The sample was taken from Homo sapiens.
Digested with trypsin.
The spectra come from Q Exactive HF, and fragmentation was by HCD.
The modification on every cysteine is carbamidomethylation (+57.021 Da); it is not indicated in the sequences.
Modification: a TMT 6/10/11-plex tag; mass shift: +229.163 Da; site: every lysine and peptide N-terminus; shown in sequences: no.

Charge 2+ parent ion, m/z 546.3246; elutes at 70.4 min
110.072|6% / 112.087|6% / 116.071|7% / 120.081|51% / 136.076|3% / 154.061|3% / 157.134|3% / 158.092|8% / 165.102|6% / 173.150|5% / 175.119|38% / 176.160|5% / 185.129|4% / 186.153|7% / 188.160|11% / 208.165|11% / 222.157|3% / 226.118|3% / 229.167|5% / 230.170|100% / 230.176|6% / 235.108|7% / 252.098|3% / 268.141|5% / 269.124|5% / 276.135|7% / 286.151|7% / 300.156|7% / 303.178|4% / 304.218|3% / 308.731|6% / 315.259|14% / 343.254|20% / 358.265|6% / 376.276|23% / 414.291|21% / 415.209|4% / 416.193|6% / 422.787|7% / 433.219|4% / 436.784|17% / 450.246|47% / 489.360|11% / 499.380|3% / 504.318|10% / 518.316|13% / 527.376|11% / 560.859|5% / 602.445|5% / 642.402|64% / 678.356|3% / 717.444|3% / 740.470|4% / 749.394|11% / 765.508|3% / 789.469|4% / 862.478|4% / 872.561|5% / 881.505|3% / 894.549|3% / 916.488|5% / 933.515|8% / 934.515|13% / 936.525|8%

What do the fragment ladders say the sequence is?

Precursor neutral mass is 1090.635 Da (m/z 546.3246, charge state 2+).

Beginning at water plus a proton (19.018), read the y ions from the C-terminus:
y1 175.119: +156.101 = R
y2 303.178: +128.059 = Q
y3 450.246: +147.068 = F
y5 678.356: +228.110 = tentatively D + L/I, or E + V, or M + P, order unknown
y6 749.394: +71.038 = A
Intact peptide (MH+) less the final y ion: 342.25 = L/I with the terminal +229.16

Beginning at a proton (1.007), read the b ions from the N-terminus:
b1 343.254: +342.247 = L/I with the terminal +229.16
b2 414.291: +71.037 = A
b3 527.376: +113.085 = L/I
b4 642.402: +115.026 = D
b5 789.469: +147.067 = F
Beyond the last b ion, up to the whole peptide (MH+, less water): 284.16 = tentatively Q + R, order unknown

The match is IALDFQR (calculated mass 1090.634 Da). The mass differences alone cannot distinguish L from I.

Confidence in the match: high, 99%
Fragment assignments: 112.087 [immonium R-NH3], 120.081 [immonium F], 157.134 [int AL-CO], 158.092 [y1-NH3], 175.119 [y1], 185.129 [int AL], 230.170 [tag ion], 276.135 [int FQ], 286.151 [y2-NH3], 300.156 [int ALD], 303.178 [y2], 315.259 [a1], 343.254 [b1], 414.291 [b2], 433.219 [y3-NH3], 450.246 [y3], 499.380 [a3], 527.376 [b3], 642.402 [b4], 678.356 [y5], 749.394 [y6], 789.469 [b5]